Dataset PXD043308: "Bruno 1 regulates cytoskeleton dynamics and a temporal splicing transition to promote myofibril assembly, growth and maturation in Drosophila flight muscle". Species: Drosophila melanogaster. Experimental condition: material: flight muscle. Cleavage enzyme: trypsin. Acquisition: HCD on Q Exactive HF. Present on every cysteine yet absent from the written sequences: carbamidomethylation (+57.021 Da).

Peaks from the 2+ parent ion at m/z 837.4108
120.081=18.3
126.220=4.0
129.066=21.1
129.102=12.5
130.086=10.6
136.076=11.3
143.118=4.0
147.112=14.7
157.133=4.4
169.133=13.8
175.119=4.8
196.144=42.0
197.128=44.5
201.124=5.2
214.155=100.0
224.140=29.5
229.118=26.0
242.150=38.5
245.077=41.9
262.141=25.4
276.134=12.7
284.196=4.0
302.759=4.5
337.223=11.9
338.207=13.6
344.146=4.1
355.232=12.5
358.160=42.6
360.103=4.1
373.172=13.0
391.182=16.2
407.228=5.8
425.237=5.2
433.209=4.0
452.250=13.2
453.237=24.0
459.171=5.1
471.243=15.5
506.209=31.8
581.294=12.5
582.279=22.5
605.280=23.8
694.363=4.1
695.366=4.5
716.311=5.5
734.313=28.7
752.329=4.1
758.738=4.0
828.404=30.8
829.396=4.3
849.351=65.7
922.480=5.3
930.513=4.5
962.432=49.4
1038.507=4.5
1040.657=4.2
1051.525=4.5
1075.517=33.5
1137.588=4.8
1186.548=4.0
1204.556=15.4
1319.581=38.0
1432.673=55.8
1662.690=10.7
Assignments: y1-H2O (129.10) | y1-NH3 (130.09) | y1 (147.11) | LD-CO internal (201.12) | a2 (214.16) | b2-H2O (224.14) | LD internal (229.12) | b2 (242.15) | DE internal (245.08) | y2 (262.14) | b3-H2O (337.22) | b3-NH3 (338.21) | DEV internal (344.15) | b3 (355.23) | LDE internal (358.16) | DED internal (360.10) | y3-H2O (373.17) | y3 (391.18) | b4-H2O (452.25) | b4-NH3 (453.24) | DEVD internal (459.17) | ILDE internal (471.24) | y4 (506.21) | b5-H2O (581.29) | b5-NH3 (582.28) | y5 (605.28) | b6-NH3 (695.37) | y6-H2O (716.31) | y6 (734.31) | parent-H2O++ (828.40) | y7 (849.35) | b8-H2O (922.48) | y8 (962.43) | b9-H2O (1051.53) | y9 (1075.52) | y10-H2O (1186.55) | y10 (1204.56) | y11 (1319.58) | y12 (1432.67)
Putative peptide: QILDELIDEVDEDK, probability 99%
Elemental formula: C71H116N16O30 | Monoisotopic mass: 1672.8043 Da | Matched intensity: 78% | Cleavages seen: 12 of 13 | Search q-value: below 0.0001 | Protein match: Troponin C, isoform 2 (TpnC47D, P47948) | Location: 50-63 | Protein's organism: Drosophila melanogaster